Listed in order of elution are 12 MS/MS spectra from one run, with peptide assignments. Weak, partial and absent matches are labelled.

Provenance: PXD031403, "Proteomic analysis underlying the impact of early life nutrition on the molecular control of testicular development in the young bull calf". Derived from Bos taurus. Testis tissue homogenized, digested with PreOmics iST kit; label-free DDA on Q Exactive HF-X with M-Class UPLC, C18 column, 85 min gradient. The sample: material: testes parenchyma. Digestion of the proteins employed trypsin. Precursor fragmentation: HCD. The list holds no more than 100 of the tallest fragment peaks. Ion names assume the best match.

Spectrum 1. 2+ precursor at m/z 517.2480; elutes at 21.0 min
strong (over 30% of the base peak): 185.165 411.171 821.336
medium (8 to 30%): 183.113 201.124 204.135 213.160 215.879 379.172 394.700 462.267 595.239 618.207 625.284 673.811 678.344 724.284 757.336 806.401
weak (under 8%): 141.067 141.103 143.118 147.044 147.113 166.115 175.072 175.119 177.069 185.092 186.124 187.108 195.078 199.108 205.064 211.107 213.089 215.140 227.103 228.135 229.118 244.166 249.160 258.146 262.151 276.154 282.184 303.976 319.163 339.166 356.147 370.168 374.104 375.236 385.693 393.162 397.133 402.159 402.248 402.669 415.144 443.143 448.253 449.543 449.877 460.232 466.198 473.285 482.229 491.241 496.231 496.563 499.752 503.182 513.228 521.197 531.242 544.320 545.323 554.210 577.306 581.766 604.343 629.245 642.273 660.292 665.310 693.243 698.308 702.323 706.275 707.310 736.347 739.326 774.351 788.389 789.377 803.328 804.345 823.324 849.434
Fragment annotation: 147.113 is y1 +K; 204.135 is y2 +G; 319.163 is y3 +N(+0.98); 466.198 is y4 +M(+15.99); 595.239 is y5 +E; 724.284 is y6 +E; 821.336 is y7 +P; 411.171 is y7++; 213.160 is b2 +VI; 186.124 is y2-H2O; 187.108 is y2-NH3; 531.242 is y5-CH4SO; 706.275 is y6-H2O; 757.336 is y7-CH4SO; 803.328 is y7-H2O; 379.172 is y7-CH4SO++; 185.165 is a2; 199.108 is int PE-CO; 227.103 is int PE; 356.147 is int PEE; 503.182 is int PEEM(+15.99); 618.207 is int PEEM(+15.99)N(+0.98)
Call: VIPEEM(+15.99)N(+0.98)GK (prob. 0.99)
Mods: oxidation on M6 and deamidation on N7
Theoretical neutral mass: 1032.4798 Da
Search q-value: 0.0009

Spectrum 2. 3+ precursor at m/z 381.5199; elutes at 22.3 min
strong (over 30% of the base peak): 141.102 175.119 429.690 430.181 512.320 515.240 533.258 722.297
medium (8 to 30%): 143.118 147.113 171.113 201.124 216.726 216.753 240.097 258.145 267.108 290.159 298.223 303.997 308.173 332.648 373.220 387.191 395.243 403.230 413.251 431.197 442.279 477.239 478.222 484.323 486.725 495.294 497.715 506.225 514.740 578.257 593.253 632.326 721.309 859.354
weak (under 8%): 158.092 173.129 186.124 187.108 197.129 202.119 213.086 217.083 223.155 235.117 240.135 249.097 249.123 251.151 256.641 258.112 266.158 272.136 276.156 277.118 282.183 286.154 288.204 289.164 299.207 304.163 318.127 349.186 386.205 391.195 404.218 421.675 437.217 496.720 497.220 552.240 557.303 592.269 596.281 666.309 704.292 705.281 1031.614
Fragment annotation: 175.119 is y1 +R; 391.195 is y3 +TN(+0.98); 478.222 is y4 +S; 593.253 is y5 +D; 722.297 is y6 +E; 859.354 is y7 +H; 430.181 is y7++; 486.725 is y8++ +I; 515.240 is y9++ +G; 171.113 is b2 +LG; 158.092 is y1-NH3; 272.136 is y2-H2O; 704.292 is y6-H2O; 506.225 is y9-H2O++; 143.118 is a2; 308.173 is int GIH; 437.217 is int GIHE
Call: LGIHEDSTN(+0.98)R (prob. 0.95)
Mods: deamidation on N9
Theoretical neutral mass: 1141.5364 Da
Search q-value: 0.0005

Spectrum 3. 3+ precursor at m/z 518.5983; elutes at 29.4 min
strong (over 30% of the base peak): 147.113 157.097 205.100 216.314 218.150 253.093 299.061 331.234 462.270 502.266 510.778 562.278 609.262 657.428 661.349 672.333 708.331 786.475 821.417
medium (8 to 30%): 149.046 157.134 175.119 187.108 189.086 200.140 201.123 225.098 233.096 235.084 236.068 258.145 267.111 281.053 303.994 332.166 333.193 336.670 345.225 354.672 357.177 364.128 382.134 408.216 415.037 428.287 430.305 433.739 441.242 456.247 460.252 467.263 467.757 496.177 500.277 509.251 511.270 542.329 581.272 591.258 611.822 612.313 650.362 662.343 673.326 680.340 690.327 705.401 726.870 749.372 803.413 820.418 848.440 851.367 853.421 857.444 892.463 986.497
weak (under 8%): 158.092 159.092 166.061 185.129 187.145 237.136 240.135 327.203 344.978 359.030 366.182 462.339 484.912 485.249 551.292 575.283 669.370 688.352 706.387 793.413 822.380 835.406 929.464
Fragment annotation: 175.119 is y1 +R; 345.225 is y3 +LG; 460.252 is y4 +D; 575.283 is y5 +D; 672.333 is y6 +P; 336.670 is y6++; 857.444 is y7 +K(+57.02); 986.497 is y8 +E; 562.278 is y9++ +H; 661.349 is y11++ +VV; 726.870 is y12++ +M; 484.912 is y12+++; 233.096 is b2 +TM; 332.166 is b3 +V; 690.327 is b12++; 158.092 is y1-NH3; 205.100 is a2; 485.249 is y12+++ isotope
Call: TMVVHEK(+57.02)PDDLGR (prob. 0.90)
Mods: carbamidomethylation on K7
Theoretical neutral mass: 1552.7668 Da
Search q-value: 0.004

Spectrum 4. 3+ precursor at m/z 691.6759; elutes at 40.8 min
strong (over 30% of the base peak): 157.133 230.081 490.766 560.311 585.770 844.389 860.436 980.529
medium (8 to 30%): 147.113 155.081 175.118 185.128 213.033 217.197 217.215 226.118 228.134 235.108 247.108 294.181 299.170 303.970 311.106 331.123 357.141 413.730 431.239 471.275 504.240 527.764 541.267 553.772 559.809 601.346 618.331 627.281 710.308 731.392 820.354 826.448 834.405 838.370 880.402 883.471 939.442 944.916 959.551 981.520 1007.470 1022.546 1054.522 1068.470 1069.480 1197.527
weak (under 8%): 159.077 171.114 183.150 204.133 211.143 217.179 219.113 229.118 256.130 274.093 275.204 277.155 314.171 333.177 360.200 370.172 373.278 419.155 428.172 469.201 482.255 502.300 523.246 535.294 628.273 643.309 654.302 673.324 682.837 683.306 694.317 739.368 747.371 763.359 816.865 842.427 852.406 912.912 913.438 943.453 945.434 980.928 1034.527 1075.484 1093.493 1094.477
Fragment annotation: 175.118 is y1 +R; 360.200 is y3 +GQ; 431.239 is y4 +A; 601.346 is y6 +GI; 826.448 is y8 +PQ; 413.730 is y8++; 883.471 is y9 +G; 980.529 is y10 +P; 490.766 is y10++; 618.331 is y13++ +PGT; 370.172 is b5; 710.308 is b9; 838.370 is b11 +GA; 1093.493 is b14 +PGT; 482.255 is y10-NH3++; 820.354 is b11-H2O; 1075.484 is b14-H2O; 226.118 is int GPA; 256.130 is int PGT; 299.170 is int QGI; 357.141 is int P(+15.99)GAD
Call: GAP(+15.99)GADGPAGAPGTPGPQGIAGQR (prob. 0.70); or GAPGADGP(+15.99)AGAPGTPGPQGIAGQR (prob. 0.05); or anything else (prob. 0.25)

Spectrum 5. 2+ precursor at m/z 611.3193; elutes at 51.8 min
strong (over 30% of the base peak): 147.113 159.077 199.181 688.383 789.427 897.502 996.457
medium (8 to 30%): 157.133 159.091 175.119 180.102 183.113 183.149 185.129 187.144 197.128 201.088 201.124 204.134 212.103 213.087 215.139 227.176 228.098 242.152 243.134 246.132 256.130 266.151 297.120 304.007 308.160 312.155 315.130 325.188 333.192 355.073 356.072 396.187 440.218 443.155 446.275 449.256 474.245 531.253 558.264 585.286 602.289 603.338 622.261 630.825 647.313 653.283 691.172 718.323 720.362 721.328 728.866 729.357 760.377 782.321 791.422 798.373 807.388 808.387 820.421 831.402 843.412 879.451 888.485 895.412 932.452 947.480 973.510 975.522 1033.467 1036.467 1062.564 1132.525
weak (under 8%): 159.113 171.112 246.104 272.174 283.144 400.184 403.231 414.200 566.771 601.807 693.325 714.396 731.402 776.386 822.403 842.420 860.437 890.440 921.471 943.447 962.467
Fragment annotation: 147.113 is y1 +K; 333.192 is y2 +W; 446.275 is y3 +L; 688.383 is y6 +GNA; 789.427 is y7 +T; 888.485 is y8 +V; 975.522 is y9 +S; 1062.564 is y10 +S; 159.077 is b2 +SA; 246.104 is b3 +S; 228.098 is b3-H2O; 315.130 is b4-H2O; 414.200 is b5-H2O; 601.807 is precursor-H2O++; 159.091 is imm W
Call: SASSVTGNALWK selected as M+1 (prob. 0.99)
Mods: none
Theoretical neutral mass: 1219.6197 Da
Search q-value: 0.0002

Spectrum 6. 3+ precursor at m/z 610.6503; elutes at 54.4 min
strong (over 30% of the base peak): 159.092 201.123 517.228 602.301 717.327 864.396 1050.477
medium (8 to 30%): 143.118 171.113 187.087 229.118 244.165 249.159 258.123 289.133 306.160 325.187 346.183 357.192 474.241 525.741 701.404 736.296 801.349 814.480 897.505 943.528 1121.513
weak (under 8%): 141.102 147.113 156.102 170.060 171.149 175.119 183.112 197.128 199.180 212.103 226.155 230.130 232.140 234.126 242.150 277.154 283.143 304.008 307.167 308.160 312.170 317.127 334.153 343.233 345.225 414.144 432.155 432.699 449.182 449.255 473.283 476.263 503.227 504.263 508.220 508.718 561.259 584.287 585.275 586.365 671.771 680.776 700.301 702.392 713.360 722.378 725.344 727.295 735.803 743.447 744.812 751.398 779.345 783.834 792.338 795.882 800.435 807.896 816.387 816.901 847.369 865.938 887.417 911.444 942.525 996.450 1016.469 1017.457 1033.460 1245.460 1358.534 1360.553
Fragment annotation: 175.119 is y1 +R; 345.225 is y3 +GI; 473.283 is y4 +Q; 586.365 is y5 +L; 701.404 is y6 +D; 814.480 is y7 +L; 943.528 is y8 +E; 865.938 is y16++; 713.360 is b7; 887.417 is b9 +SS; 1016.469 is b10 +E; 807.896 is y15-NH3++; 171.149 is a2
Call: VVGRN(+0.98)GESSELDLQGIR (prob. 0.85); or anything else (prob. 0.15)
Mods: deamidation on N5
Theoretical neutral mass: 1828.9279 Da
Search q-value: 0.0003

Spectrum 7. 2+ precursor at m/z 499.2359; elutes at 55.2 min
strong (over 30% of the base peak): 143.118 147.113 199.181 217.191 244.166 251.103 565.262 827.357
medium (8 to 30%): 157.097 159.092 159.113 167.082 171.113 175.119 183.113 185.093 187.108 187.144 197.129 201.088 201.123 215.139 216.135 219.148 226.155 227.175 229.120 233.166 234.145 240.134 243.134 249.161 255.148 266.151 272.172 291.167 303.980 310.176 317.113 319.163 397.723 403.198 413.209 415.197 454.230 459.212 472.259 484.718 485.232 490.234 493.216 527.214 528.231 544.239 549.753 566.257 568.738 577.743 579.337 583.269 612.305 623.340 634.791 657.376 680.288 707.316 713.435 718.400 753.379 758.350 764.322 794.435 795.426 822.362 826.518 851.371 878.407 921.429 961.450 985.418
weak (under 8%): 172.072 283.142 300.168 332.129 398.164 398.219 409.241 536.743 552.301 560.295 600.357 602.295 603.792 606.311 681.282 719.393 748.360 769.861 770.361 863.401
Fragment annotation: 147.113 is y1 +K; 234.145 is y2 +S; 291.167 is y3 +G; 454.230 is y4 +Y; 583.269 is y5 +E; 680.288 is y6 +D(-18.01); 827.357 is y7 +F; 171.113 is b2 +GL; 415.197 is b4 +FD(-18.01); 544.239 is b5 +E; 707.316 is b6 +Y; 764.322 is b7 +G; 851.371 is b8 +S; 216.135 is y2-H2O; 565.262 is y5-H2O; 332.129 is y6-NH3++; 300.168 is b3-H2O; 143.118 is a2; 490.234 is precursor-H2O++
Call: GLFD(-18.01)EYGSK (prob. 0.80); or GLFDE(-18.01)YGSK (prob. 0.10)

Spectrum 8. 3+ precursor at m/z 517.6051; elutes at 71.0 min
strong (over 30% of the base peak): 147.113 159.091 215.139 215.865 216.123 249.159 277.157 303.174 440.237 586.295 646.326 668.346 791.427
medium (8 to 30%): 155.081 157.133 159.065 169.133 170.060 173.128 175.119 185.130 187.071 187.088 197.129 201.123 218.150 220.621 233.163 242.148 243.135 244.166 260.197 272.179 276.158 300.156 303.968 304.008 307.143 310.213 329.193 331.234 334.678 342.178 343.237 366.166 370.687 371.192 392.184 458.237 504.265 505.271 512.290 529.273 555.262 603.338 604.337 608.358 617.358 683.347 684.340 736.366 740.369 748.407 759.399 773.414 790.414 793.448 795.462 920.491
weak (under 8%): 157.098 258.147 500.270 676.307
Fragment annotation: 175.119 is y1 +R; 329.193 is y3 +GP; 458.237 is y4 +E; 529.273 is y5 +A; 586.295 is y6 +G; 683.347 is y7 +P; 342.178 is y7++; 740.369 is y8 +G; 370.687 is y8++; 197.129 is b2 +PV; 310.213 is b3 +L; 512.290 is b5 +MA; 169.133 is a2
Call: PVLMALGEGPGAEGPR (prob. 0.99)
Mods: none
Theoretical neutral mass: 1549.7923 Da
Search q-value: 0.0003

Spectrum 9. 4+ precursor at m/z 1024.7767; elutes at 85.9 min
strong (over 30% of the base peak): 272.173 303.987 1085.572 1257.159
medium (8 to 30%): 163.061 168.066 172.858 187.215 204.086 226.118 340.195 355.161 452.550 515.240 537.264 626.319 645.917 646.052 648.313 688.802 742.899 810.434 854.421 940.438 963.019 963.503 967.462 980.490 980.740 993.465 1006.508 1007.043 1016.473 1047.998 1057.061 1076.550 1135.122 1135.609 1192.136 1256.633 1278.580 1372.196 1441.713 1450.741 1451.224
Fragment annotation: 963.019 is y18++; 1057.061 is y20++ +TS; 1085.572 is y21++ +G; 1192.136 is y23++ +NV; 1256.633 is y24++ +E; 810.434 is b8; 1441.713 is y28-NH3++; 355.161 is int PQE
Call: AAPQESLLDASLGTTQENVGTSSLTDGQTLSKEPLSHALK selected as M+1 (prob. 0.60); or anything else (prob. 0.40)

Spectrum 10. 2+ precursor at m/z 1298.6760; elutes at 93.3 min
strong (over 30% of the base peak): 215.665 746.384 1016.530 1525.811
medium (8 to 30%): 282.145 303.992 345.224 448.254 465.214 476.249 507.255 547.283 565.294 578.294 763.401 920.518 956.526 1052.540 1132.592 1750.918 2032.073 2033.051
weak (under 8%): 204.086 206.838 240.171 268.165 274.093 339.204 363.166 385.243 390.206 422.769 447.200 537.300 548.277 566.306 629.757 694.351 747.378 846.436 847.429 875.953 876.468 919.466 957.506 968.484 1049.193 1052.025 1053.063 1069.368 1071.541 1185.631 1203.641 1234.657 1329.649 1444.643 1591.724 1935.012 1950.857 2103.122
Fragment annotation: 345.224 is y3 +GLR; 694.351 is y6 +YAD; 920.518 is y8 +LL; 1132.592 is y10 +PD; 1203.641 is y11 +A; 1525.811 is y14 +PPQ; 763.401 is y14++; 1750.918 is y17 +PGA; 875.953 is y17++; 919.466 is y18++ +S; 1935.012 is y19 +P; 2032.073 is y20 +P; 1016.530 is y20++; 2103.122 is y21 +A; 1185.631 is y24++ +PGL; 565.294 is b6; 846.436 is b9 +PPS; 1071.541 is b12 +PGA; 363.166 is b4-H2O; 476.249 is b5-H2O; 547.283 is b6-H2O; 537.300 is a6; 268.165 is int PGL; 282.145 is int PPS; 339.204 is int PGLA; 507.255 is int PPSPGA
Call: EPPGLAPPSPGAPPQAPDLLYADGLR (prob. 0.90)
Mods: none
Theoretical neutral mass: 2595.3333 Da
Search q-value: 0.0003

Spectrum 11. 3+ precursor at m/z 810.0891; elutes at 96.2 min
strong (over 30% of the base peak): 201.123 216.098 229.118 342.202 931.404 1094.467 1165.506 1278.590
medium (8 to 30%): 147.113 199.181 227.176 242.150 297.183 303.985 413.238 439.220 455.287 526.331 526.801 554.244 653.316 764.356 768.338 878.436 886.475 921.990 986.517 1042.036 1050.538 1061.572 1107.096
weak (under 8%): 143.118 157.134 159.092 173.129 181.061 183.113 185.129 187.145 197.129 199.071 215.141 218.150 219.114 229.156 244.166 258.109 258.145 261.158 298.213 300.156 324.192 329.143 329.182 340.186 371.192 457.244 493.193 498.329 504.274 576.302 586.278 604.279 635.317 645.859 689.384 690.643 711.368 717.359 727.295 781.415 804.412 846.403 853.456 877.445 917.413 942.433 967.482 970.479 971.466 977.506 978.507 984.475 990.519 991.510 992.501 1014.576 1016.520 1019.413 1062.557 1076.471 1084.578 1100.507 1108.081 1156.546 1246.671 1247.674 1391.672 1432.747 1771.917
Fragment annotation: 147.113 is y1 +K; 504.274 is y4 +QQT; 635.317 is y5 +M; 764.356 is y6 +E; 877.445 is y7 +L; 439.220 is y7++; 990.519 is y8 +L; 1061.572 is y9 +A; 1246.671 is y10 +K(+57.02); 1432.747 is y11 +W; 781.415 is y12++ +E; 1771.917 is y14 +PL; 886.475 is y14++; 921.990 is y15++ +A; 986.517 is y16++ +E; 1050.538 is y17++ +Q; 1107.096 is y18++ +L; 216.098 is b2 +SQ; 329.182 is b3 +L; 457.244 is b4 +Q; 586.278 is b5 +E; 977.506 is y16-H2O++; 1042.036 is y17-NH3++; 199.071 is b2-NH3; 978.507 is b9-H2O; 711.368 is b12-NH3++; 804.412 is precursor-NH3+++; 298.213 is int ALL; 329.143 is int QEA; 340.186 is int PLE; 371.192 is int LQE; 159.092 is imm W; 1247.674 is y10 isotope
Call: SQLQEAPLEWK(+57.02)ALLEMQQTK (prob. 0.90)
Mods: carbamidomethylation on K11
Theoretical neutral mass: 2427.2468 Da
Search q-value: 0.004

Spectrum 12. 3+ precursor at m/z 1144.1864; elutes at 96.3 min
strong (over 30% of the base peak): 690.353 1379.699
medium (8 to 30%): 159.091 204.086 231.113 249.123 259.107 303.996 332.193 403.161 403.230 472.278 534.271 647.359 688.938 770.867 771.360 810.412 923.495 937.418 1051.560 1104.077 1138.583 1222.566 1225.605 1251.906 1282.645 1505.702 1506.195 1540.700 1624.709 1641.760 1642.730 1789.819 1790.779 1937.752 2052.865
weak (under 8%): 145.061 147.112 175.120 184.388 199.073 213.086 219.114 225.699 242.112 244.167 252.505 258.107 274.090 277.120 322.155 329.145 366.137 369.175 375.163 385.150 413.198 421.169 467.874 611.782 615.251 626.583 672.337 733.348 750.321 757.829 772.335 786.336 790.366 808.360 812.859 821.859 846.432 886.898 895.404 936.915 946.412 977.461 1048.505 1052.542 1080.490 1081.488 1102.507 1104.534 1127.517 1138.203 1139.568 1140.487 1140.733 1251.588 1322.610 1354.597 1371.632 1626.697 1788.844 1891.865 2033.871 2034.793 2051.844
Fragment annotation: none
Call: none found